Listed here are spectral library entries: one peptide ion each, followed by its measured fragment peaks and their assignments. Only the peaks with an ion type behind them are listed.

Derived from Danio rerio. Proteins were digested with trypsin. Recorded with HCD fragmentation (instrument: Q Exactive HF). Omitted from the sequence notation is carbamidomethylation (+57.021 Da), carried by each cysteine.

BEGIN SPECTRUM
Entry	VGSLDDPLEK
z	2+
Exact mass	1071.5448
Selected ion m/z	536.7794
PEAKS
(147.113 499) y_1|(226.120 361) b_3-18|(244.130 466) b_3|(276.156 417) y_2|
(486.295 1000) y_4|(601.321 399) y_5|(716.341 454) y_6|(916.452 468) y_8|
(973.493 674) y_9
END SPECTRUM
Match probability: 99%